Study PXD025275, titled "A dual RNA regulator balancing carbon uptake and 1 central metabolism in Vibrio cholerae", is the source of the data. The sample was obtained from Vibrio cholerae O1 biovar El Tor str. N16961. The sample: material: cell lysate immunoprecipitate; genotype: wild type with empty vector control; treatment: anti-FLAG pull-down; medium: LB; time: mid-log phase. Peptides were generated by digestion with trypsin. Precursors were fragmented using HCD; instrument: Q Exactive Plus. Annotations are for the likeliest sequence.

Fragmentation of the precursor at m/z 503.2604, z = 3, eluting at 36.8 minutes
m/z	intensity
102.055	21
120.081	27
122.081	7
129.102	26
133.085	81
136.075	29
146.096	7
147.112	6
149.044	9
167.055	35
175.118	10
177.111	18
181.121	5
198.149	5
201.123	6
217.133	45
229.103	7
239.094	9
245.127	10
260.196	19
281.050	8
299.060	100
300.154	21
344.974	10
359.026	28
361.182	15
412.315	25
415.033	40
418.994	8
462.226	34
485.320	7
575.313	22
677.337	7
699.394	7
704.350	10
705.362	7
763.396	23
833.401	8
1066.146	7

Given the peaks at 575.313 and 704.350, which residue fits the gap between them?
Subtraction gives 129.037, which matches the residue mass of glutamate (E) (129.043).

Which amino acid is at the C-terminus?
The residue is arginine (R).

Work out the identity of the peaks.
175.118 -> y1, 361.182 -> y3, 462.226 -> y4, 575.313 -> y5, 704.350 -> y6, 833.401 -> y7, 300.154 -> b3, 102.055 -> imm. E, 136.075 -> imm. Y

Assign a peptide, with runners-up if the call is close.
  IADLVYEELTGER, probability 0.99

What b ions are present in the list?
b3.

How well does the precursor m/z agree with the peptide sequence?
Against the calculated m/z of 503.2595, the error is +1.8 ppm.

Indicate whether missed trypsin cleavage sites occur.
No, none.

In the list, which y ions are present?
y1, y3, y4, y5, y6 and y7.